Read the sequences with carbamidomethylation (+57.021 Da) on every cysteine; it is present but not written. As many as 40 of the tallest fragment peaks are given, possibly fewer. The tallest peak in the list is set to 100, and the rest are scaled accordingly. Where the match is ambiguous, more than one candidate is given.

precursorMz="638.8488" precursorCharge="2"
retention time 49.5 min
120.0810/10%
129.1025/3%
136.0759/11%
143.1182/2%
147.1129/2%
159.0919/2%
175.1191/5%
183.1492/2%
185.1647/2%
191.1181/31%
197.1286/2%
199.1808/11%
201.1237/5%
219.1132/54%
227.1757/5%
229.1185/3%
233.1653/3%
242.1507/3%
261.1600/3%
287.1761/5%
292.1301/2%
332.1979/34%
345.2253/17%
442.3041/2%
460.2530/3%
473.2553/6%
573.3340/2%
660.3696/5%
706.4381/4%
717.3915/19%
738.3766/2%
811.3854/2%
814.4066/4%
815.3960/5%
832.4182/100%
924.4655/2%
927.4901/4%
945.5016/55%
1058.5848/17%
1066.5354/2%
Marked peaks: 175.1191 -> y1 +R, 345.2253 -> y3 +GI, 460.2530 -> y4 +D, 573.3340 -> y5 +I, 660.3696 -> y6 +S, 717.3915 -> y7 +G, 832.4182 -> y8 +N(deam), 945.5016 -> y9 +L, 473.2553 -> y9++, 1058.5848 -> y10 +L, 219.1132 -> b2 +AF, 332.1979 -> b3 +L, 814.4066 -> y8-H2O, 815.3960 -> y8-NH3, 927.4901 -> y9-H2O, 191.1181 -> a2, 199.1808 -> internal-LL-CO, 201.1237 -> internal-SI, 227.1757 -> internal-LL, 229.1185 -> internal-LN(deam), 233.1653 -> internal-FL-CO, 261.1600 -> internal-FL, 120.0810 -> imm(F)
ID: AFLLN(deam)GSIDGIR (prob. 99%)
Modifications: deamidation on N5
Formula: C57H93N15O18
Theoretical neutral mass: 1275.6823 Da
Cleavages seen: 9 of 11
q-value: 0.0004
Organism: Homo sapiens
Neutral mass: 1275.683 Da
Stretches of unproven order: A1-F2, G10-I11

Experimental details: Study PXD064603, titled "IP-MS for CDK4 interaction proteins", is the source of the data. Biological source: Homo sapiens. Conditions of this sample: strain: HEK-293T; material: cells; genotype: Flag-CDK4 overexpression; treatment: anti-Flag immunoprecipitation; time: 48 h after transfection; extract: Flag M2-agarose pull-down, SDS-PAGE. The sample was digested using trypsin. The instrument was Orbitrap Fusion Lumos, and the fragmentation method was HCD.